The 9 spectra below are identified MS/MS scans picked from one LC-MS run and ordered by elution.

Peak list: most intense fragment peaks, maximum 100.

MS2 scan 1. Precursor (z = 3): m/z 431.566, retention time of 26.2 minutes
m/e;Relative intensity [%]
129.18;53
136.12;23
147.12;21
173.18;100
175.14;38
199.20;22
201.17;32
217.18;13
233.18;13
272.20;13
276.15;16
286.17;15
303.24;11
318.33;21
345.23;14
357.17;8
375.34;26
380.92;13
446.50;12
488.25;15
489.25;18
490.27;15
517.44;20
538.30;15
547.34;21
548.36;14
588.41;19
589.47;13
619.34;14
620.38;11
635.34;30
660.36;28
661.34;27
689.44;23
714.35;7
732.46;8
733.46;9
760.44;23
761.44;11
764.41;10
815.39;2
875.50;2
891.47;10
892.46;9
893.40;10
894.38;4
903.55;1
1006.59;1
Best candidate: GCQLMATATLKR
Match probability: 90%
Other candidates: none in contention
Peak identities:
175.14,y1
286.17,y2-NH3
303.24,y2
345.23,y6++
380.92,y7++
446.50,y8++
517.44,y4
588.41,y5
689.44,y6
760.44,y7
761.44,y7 M+1
891.47,y8

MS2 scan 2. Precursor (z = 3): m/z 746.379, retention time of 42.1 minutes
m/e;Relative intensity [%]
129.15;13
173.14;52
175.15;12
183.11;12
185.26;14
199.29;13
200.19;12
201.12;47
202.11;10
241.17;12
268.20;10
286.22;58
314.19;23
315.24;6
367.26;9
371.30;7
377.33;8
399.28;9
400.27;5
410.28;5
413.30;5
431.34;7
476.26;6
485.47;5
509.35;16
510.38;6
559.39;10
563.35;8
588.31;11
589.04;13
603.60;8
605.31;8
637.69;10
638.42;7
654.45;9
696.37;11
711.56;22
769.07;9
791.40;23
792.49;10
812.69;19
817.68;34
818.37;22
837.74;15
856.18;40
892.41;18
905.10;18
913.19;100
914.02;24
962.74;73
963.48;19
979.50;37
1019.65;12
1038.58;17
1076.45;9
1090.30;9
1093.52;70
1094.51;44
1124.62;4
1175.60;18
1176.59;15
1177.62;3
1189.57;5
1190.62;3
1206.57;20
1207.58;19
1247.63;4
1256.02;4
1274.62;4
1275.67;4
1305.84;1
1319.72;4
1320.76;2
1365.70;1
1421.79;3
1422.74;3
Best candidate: EAIVNSCVFVHQTLHQANAR
Match probability: 90%
Other candidates: none in contention
Peak identities:
173.14,a2
175.15,y1
183.11,b2-H2O
201.12,b2
286.22,a3
314.19,b3
413.30,b4
431.34,y4
509.35,b5-H2O
510.38,b5-H2O M+1
559.39,y5
588.31,y10++
637.69,y11++
696.37,y6
711.56,y12++
791.40,y7-H2O
792.49,y7-H2O M+1
812.69,y14++
856.18,y15++
892.41,y8-H2O
913.19,y16++
962.74,y17++
963.48,b9
1038.58,y9
1175.60,y10
1176.59,y10 M+1
1274.62,y11
1421.79,y12
1422.74,y12 M+1

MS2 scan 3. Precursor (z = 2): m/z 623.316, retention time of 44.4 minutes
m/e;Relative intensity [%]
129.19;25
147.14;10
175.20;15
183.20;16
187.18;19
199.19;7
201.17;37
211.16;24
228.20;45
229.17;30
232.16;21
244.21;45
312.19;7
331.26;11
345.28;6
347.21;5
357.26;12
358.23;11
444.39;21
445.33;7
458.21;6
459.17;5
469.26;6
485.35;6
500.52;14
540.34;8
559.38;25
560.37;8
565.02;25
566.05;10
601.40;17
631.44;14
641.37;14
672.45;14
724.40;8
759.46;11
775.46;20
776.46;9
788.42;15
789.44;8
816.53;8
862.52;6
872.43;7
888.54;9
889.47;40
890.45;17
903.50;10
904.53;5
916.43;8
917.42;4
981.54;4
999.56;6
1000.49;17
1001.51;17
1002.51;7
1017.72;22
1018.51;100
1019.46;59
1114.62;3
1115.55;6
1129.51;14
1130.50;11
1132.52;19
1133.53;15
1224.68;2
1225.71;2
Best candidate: VQENCIDLVGR
Match probability: 90%
Other candidates: none in contention
Peak identities:
175.20,y1
211.16,b2-NH3
228.20,b2
232.16,y2
331.26,y3
357.26,b3
444.39,y4
559.38,y5
560.37,y5 M+1
565.02,y10-H2O++
672.45,y6
775.46,y7
776.46,y7 M+1
872.43,y8-NH3
889.47,y8
890.45,y8 M+1
1000.49,y9-H2O
1001.51,y9-NH3
1002.51,y9-NH3 M+1
1018.51,y9
1019.46,y9 M+1

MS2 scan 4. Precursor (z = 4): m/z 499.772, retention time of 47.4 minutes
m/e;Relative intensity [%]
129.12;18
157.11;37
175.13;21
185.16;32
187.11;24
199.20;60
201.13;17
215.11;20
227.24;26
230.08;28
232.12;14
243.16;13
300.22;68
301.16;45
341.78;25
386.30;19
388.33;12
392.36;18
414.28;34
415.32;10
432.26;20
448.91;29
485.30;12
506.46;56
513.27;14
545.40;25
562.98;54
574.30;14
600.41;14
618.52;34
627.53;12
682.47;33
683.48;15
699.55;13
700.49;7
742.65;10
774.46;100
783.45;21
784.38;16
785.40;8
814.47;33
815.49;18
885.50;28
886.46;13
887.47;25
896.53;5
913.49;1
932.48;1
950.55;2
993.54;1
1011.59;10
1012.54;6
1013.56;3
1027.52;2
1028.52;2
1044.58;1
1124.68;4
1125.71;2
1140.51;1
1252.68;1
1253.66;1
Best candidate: TQAIVCQQLDLTHLKER
Match probability: 90%
Other candidates: none in contention
Peak identities:
157.11,y1-H2O
175.13,y1
230.08,b2
341.78,y5++
386.30,a4
392.36,y6++
414.28,b4
415.32,b4 M+1
432.26,y3
448.91,y7++
485.30,a5
506.46,y8++
513.27,b5
545.40,y4
562.98,y9++
682.47,y5
683.48,y5 M+1
742.65,y12++
783.45,y6
896.53,y7
1011.59,y8
1012.54,y8 M+1
1124.68,y9
1125.71,y9 M+1
1252.68,y10

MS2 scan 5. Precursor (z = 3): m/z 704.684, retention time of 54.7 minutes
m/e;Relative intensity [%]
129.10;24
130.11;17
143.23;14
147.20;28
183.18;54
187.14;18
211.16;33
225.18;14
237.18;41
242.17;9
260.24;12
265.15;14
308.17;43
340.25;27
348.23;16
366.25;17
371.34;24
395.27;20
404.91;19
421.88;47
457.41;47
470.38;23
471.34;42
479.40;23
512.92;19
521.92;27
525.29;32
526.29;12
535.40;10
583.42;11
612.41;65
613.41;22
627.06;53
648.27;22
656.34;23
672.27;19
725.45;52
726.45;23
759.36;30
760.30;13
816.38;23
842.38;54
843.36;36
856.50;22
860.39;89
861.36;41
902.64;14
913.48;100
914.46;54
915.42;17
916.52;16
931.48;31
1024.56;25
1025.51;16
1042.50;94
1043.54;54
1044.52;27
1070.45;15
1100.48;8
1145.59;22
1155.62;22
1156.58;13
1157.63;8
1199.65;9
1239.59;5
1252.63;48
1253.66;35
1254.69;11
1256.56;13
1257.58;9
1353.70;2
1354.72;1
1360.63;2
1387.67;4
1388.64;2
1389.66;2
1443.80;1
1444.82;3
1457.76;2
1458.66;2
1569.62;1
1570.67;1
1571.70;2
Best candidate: VAHSFNCTPIEGMLSHQLK
Match probability: 90%
Other candidates: none in contention
Peak identities:
129.10,y1-H2O
147.20,y1
242.17,y2-H2O
260.24,y2
308.17,b3
348.23,y9+++
371.34,y3-NH3 or b7-H2O++
395.27,b4
457.41,y8++
470.38,b9-H2O++
479.40,b9++
512.92,y9-H2O++
521.92,y9++
525.29,y4
526.29,y4 M+1
612.41,y5
613.41,y5 M+1
627.06,y11++
648.27,y17+++
656.34,b6
725.45,y6
726.45,y6 M+1
759.36,b7
760.30,b7 M+1
842.38,b8-H2O
843.36,b8-H2O M+1
856.50,y7
860.39,b8
861.36,b8 M+1
913.48,y8
914.46,y8 M+1
1024.56,y9-H2O
1025.51,y9-H2O M+1
1042.50,y9
1043.54,y9 M+1
1070.45,b10
1155.62,y10
1156.58,y10 M+1
1199.65,b11
1239.59,b12-NH3
1252.63,y11
1253.66,y11 M+1
1256.56,b12
1257.58,b12 M+1
1353.70,y12
1354.72,y12 M+1
1387.67,b13
1388.64,b13 M+1

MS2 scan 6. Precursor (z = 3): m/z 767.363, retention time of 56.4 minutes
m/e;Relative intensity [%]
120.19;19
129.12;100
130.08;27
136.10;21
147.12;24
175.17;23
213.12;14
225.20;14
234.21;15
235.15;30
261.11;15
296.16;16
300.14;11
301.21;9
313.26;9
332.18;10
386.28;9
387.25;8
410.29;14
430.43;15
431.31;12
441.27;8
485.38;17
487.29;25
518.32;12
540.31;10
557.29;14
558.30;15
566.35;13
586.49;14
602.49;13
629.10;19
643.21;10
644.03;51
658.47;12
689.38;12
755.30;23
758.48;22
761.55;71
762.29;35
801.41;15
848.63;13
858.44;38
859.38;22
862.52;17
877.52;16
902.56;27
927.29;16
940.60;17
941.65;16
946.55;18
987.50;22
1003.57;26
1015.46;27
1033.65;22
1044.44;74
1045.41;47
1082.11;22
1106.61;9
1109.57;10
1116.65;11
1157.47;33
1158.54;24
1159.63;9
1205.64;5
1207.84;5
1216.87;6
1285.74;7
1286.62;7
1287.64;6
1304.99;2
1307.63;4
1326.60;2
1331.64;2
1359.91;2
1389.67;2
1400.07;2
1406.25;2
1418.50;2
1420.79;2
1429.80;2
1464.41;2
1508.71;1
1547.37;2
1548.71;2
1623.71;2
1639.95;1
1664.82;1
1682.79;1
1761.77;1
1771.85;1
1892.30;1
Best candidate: GTHNFSEELKIGEGGFGCVYR
Match probability: 90%
Other candidates: none in contention
Peak identities:
120.19,imm F
136.10,imm Y
175.17,y1
296.16,b3
410.29,b4
540.31,y4
557.29,b5
629.10,b11++
643.21,y12++
755.30,b7-H2O
761.55,p-H2O+++
801.41,y7
858.44,y8
859.38,y8 M+1
987.50,y9
1015.46,b9
1044.44,y10
1045.41,y10 M+1
1157.47,y11
1158.54,y11 M+1
1285.74,y12
1286.62,y12 M+1

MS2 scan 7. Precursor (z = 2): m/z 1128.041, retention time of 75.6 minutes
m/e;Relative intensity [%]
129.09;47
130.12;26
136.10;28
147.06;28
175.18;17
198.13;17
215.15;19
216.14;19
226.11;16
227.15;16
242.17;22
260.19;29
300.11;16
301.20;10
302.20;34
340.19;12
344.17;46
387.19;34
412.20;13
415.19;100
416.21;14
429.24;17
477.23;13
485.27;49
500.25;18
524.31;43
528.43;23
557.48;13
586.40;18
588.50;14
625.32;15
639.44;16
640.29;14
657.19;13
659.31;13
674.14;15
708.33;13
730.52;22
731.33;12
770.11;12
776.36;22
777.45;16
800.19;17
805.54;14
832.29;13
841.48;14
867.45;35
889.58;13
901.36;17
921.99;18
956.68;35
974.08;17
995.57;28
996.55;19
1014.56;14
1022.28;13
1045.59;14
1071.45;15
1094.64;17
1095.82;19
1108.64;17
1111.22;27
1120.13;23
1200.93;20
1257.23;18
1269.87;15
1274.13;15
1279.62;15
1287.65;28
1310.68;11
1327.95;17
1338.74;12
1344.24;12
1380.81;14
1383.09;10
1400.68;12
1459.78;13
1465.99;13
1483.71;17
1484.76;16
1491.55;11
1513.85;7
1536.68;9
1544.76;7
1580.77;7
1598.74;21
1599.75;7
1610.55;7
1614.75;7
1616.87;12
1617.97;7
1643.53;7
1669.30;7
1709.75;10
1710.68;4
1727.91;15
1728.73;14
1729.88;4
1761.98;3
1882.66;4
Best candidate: LDDAIEDCTNAVKLDDTYIK
Match probability: 90%
Other candidates: none in contention
Peak identities:
129.09,y1-H2O
136.10,imm Y
147.06,y1
242.17,y2-H2O
260.19,y2
344.17,b3
387.19,a4
415.19,b4
416.21,b4 M+1
500.25,a5
524.31,y4
639.44,y5 or b6-H2O
657.19,b6
867.45,y7
956.68,y17++
995.57,y8
996.55,y8 M+1
1071.45,y19++
1094.64,y9
1279.62,y11
1380.81,y12
1483.71,y13
1484.76,y13 M+1
1580.77,y14-H2O
1598.74,y14
1616.87,b15
1617.97,b15 M+1
1727.91,y15
1728.73,y15 M+1

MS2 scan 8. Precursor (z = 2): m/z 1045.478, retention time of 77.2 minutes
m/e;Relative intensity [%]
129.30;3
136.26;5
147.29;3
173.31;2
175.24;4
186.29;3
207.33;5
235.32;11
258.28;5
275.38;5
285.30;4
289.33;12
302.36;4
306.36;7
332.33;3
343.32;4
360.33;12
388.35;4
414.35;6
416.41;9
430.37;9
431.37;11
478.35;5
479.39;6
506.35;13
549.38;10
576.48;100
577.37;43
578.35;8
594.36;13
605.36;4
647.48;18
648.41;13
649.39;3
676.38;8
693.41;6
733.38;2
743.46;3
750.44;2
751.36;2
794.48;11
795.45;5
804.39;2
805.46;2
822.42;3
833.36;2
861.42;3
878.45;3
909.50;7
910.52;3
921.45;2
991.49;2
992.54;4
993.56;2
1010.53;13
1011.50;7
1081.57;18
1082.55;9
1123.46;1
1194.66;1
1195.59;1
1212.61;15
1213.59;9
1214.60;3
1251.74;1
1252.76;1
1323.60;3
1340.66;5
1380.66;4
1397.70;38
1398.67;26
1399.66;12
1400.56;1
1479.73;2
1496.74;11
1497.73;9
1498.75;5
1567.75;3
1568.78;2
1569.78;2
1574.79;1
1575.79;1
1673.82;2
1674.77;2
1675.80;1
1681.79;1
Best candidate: YAACNAVGQMATDFAPGFQK
Match probability: 90%
Other candidates: none in contention
Peak identities:
147.29,y1
235.32,b2
258.28,y2-NH3
275.38,y2
306.36,b3
479.39,y4
506.35,b5-NH3
576.48,y5
577.37,y5 M+1
594.36,b6
647.48,y6
676.38,b7-NH3
693.41,b7
733.38,b8-NH3
794.48,y7
795.45,y7 M+1
861.42,b9-NH3
878.45,b9
909.50,y8
910.52,y8 M+1
991.49,b10-H2O
1010.53,y9
1011.50,y9 M+1
1081.57,y10
1082.55,y10 M+1
1212.61,y11
1213.59,y11 M+1
1323.60,y12-NH3
1340.66,y12
1380.66,y13-NH3
1397.70,y13
1398.67,y13 M+1
1496.74,y14
1497.73,y14 M+1
1567.75,y15
1568.78,y15 M+1

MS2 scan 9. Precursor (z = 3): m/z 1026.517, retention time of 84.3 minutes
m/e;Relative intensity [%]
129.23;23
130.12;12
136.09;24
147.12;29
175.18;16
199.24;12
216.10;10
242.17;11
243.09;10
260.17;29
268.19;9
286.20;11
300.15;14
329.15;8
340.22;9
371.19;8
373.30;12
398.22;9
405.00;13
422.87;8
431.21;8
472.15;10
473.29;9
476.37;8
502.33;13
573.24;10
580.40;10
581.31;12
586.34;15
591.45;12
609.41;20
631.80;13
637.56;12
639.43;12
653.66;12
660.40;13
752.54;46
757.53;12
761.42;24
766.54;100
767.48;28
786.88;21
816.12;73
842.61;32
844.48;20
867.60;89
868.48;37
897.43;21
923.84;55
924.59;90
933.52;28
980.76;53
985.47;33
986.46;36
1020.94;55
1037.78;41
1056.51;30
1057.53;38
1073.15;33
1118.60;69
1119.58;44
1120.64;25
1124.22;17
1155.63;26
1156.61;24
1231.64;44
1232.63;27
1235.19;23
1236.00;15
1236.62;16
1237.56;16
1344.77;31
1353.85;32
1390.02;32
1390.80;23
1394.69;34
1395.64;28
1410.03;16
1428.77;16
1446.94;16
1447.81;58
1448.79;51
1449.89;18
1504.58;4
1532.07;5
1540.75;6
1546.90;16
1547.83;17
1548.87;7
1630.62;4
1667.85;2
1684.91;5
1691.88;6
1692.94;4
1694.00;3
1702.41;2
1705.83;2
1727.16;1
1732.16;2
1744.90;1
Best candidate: LWGDHGQEALESAHVCLINATATGTEILK
Match probability: 90%
Other candidates: none in contention
Peak identities:
147.12,y1
242.17,y2-H2O
260.17,y2
300.15,b2
329.15,a3
373.30,y3
472.15,b4
502.33,y4
581.31,a5
586.34,y5-NH3
609.41,b5
660.40,y6
757.53,b14-H2O++
761.42,y7
766.54,b14++
816.12,b15++
842.61,y16++
867.60,b16++
923.84,b17++
933.52,y9
980.76,b18++
986.46,y19++
1037.78,b19++
1073.15,b20++
1118.60,y11
1119.58,y11 M+1
1231.64,y12
1232.63,y12 M+1
1235.19,y24++
1236.62,b11
1237.56,b11 M+1
1344.77,y13
1390.02,y27++
1394.69,b13
1395.64,b13 M+1
1410.03,b27++
1447.81,y14
1448.79,y14 M+1
1546.90,y15
1547.83,y15 M+1
1630.62,b15

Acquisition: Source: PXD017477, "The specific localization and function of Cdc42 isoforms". The material is from Homo sapiens. The study asks whether the two splice isoforms of CDC42, the ubiquitous (CDC42u) and the brain isoform (CDC42b), bind different partners. GFP-tagged constitutively active forms of each isoform, and a GFP-only control, were expressed in HEK cells and pulled down with GFP-Trap beads. Co-precipitated proteins were identified by LC-MS/MS with 4 replicates per condition. Conditions of this sample: strain: HEK; material: cell lysate; extract: GFP-Trap immunoprecipitation, on-bead trypsin/LysC digest; time: 2 days after transfection. The sample was digested using trypsin. MS2 spectra: HCD, acquired on Orbitrap Fusion. The fragment scans are low resolution (about ±0.5 m/z).